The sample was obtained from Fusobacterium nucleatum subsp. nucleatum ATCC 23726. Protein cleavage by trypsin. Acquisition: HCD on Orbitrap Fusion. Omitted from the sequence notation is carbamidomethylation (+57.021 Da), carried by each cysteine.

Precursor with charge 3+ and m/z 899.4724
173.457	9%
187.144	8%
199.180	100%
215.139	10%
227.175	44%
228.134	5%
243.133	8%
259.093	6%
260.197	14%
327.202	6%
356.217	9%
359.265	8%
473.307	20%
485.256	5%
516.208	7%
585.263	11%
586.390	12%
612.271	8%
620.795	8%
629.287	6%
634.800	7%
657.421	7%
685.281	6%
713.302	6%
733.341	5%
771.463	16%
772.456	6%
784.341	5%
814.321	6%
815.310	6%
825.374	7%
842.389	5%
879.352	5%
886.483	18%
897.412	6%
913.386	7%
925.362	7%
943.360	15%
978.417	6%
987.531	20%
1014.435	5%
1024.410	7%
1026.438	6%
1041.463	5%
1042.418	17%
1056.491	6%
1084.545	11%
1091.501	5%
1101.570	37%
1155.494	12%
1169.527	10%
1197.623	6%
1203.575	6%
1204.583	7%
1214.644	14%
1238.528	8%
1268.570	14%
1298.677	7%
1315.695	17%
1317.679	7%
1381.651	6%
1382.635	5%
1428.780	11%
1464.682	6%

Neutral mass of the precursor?
2695.395 Da, the result of (m/z minus 1.00728) times 3.

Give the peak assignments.
199.180 → a2
227.175 → b2
1101.570 → y10
987.531 → y9
473.307 → y4
886.483 → y8
1315.695 → y12
771.463 → y7
1214.644 → y11
260.197 → y2
1268.570 → b11
586.390 → y5
1084.545 → y10-NH3
1428.780 → y13
585.263 → b10^2
1169.527 → b10
215.139 → int. LT
356.217 → b3
243.133 → int. IE
359.265 → y3
187.144 → int. LT-CO
657.421 → y6
1298.677 → y12-NH3
1204.583 → b11-CH4SO
634.800 → b11^2
1317.679 → b12-CH4SO
1464.682 → b13-H2O
259.093 → int. EE
327.202 → int. LNV
1197.623 → y11-NH3
1381.651 → b12
485.256 → b4
228.134 → int. QV
733.341 → b13-NH3^2
1041.463 → b9

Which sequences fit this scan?
#1 IIEEAM(+15.99)NSHQVLTLNTDNALNVIK 99%

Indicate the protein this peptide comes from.
1-deoxy-D-xylulose 5-phosphate reductoisomerase (dxr, Q8R622), residues 348 to 371.

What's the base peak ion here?
The signal at m/z 199.180 is annotated a2: the first 2 residues (II), charge 1+, minus CO.

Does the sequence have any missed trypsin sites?
No, none.

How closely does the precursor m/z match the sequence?
Calc. m/z 899.4690, error +3.8 ppm.